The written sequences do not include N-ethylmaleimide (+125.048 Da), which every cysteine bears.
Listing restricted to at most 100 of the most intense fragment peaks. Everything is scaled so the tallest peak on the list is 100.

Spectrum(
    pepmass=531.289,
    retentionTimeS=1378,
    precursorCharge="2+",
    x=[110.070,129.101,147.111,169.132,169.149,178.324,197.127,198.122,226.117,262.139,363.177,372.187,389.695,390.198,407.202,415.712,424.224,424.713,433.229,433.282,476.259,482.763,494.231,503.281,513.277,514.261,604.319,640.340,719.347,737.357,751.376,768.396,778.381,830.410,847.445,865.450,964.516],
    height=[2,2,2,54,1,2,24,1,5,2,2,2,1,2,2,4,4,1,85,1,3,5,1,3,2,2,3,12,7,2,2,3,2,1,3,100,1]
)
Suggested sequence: PVPQHLQDK
Chance of being right: 0.99
Monoisotopic mass: 1060.5665 Da | Bond coverage: 8 of 8 | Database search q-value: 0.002 | Precursor neutral mass: 1060.563 Da | Peptide ends: one end was not made by the enzyme
Annotated peaks: immonium H 110.070, y1-H2O 129.101, y1 147.111, a2 169.132, b2 197.127, internal-PQ-CO 198.122, internal-PQ 226.117, y2 262.139, internal-PQH 363.177, y3-H2O 372.187, y3 390.198, y7-H2O++ 424.224, y7-NH3++ 424.713, y7++ 433.229, internal-PQHL 476.259, y8++ 482.763, internal-HLQD 494.231, y4 503.281, internal-PQHLQ 604.319, y5 640.340, internal-PQHLQD 719.347, y6-NH3 751.376, y6 768.396, y7-H2O 847.445, y7 865.450, y8 964.516

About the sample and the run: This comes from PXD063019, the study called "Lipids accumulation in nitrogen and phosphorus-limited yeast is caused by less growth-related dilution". Species in the dataset: Yarrowia lipolytica and Rhodotorula toruloides. Sample conditions: strain: IFO0880; material: cells; method: label-free data-dependent acquisition, Orbitrap Fusion Lumos. The proteins underwent trypsin digestion. These are HCD spectra.